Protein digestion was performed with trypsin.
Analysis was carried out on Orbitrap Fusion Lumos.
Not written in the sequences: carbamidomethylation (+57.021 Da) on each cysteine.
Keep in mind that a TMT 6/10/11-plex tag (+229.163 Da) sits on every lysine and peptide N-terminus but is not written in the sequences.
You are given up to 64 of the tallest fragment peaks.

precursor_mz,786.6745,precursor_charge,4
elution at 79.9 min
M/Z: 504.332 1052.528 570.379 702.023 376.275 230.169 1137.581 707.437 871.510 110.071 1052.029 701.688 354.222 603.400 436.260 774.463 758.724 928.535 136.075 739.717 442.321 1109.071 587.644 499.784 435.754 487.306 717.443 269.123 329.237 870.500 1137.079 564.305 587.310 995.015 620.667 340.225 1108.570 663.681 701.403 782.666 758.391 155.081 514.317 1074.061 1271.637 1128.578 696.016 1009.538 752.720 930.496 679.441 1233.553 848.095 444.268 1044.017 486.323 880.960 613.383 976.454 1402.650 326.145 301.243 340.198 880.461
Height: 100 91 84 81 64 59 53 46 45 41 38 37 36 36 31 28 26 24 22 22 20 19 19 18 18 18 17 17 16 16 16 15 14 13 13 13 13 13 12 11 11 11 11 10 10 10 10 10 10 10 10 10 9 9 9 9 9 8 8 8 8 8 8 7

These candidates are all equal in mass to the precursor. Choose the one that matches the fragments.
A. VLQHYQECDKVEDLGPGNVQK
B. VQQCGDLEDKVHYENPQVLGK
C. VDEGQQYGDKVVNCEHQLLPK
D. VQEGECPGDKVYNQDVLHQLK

A: VLQHYQECDKVEDLGPGNVQK. In terms of matched b and y ions, the counts are 27 for A, 4 for B, 4 for C and 2 for D.

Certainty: very high
What each peak is:
- 376.275: y1
- 504.332: y2
- 603.400: y3
- 717.443: y4
- 774.463: y5
- 871.510: y6
- 436.260: y6++
- 928.535: y7
- 1137.581: y16++
- 758.724: y16+++
- 329.237: b1
- 442.321: b2
- 570.379: b3
- 707.437: b4
- 354.222: b4++
- 870.500: b5
- 435.754: b5++
- 499.784: b6++
- 564.305: b7++
- 1402.650: b9
- 880.461: b10++
- 587.310: b10+++
- 1052.029: b13++
- 701.688: b13+++
- 1108.570: b14++
- 1137.079: b15++
- 758.391: b15+++
- 486.323: y2-H2O
- 487.306: y2-NH3
- 301.243: a1
- 679.441: a4
- 155.081: int(GP)
- 269.123: int(PGN)
- 326.145: int(GPGN)
- 701.403: int(DKVE)
- 110.071: immonium H
- 136.075: immonium Y
- 230.169: tag ion
- 587.644: b10+++ iso1
- 702.023: b13+++ iso1
- 880.960: b10++ iso1
- 1052.528: b13++ iso1
- 1109.071: b14++ iso1